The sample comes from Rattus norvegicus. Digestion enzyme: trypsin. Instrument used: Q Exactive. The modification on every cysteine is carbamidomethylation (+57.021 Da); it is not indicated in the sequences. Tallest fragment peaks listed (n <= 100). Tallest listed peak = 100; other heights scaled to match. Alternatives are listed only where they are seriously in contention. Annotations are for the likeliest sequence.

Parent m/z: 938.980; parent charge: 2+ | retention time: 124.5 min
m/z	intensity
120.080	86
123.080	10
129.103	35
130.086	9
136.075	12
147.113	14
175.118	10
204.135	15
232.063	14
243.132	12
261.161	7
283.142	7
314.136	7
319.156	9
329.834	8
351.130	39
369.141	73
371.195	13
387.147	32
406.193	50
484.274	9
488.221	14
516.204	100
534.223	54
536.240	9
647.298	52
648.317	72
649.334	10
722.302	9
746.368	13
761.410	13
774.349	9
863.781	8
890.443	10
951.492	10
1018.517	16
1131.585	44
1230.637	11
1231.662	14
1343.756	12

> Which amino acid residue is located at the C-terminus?
K, lysine.

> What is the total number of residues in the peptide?
Residue count: 17.

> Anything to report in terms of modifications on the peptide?
Yes, this peptide has cyclisation to pyroglutamate on the N-terminus.

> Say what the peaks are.
ion	m/z
y1	147.113
y2	204.135
y3	319.156
y4	406.193
y6	648.317
y7	761.410
y8	890.443
y9	1018.517
y10	1131.585
y11	1230.637
y12	1343.756
b4	387.147
b5	534.223
b6	647.298
b7	746.368
y1-H2O	129.103
y1-NH3	130.086
b4-H2O	369.141
b5-H2O	516.204
internal-EI	243.132
internal-FL	261.161
internal-LQEI	484.274
imm(F)	120.080

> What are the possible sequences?
1. (-17.03)-QSTSFLVLQEILESDGK (prob. 0.99)

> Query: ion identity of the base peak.
mz=516.204; ion=b5-H2O; description=the first 5 residues (QSTSF), charge 1+ after loss of water

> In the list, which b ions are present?
b4, b5, b6 and b7.

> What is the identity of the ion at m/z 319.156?
You are looking at y3 at m/z 319.156, which corresponds to the last 3 residues (DGK), charge 1+.

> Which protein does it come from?
PDZ and LIM domain protein 1 (Pdlim1, P52944), residues 210 to 226.